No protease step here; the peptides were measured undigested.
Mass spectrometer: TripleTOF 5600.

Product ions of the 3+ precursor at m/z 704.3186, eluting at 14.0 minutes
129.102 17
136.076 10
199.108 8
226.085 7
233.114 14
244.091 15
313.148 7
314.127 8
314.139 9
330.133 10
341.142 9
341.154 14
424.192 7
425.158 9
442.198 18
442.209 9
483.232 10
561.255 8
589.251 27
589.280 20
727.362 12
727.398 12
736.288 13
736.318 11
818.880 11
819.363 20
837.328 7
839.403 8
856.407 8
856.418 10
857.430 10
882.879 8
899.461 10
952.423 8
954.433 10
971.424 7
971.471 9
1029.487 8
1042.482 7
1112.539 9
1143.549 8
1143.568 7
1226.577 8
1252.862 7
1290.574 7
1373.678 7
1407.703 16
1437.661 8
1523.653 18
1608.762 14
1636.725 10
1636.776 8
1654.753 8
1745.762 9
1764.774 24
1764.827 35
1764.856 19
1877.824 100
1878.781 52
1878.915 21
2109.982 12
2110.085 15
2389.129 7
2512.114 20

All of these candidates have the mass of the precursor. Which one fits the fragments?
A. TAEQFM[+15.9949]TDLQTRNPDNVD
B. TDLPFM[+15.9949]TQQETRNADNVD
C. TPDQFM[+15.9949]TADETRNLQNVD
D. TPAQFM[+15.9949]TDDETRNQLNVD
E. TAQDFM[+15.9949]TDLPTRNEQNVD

Option: C; peptide: TPDQFM[+15.9949]TADETRNLQNVD. Matched b and y ions by option: 3 for A, 3 for B, 12 for C, 5 for D and 5 for E.

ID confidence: confident
Ions assigned:
ion	m/z
b5	589.251
b15	1764.774
b13	1523.653
b4	442.198
y2	233.114
b6	736.288
b14²⁺	818.880
b14	1636.725
y3-NH3	330.133
b3	314.139
b2	199.108
b15²⁺	882.879
b7	837.328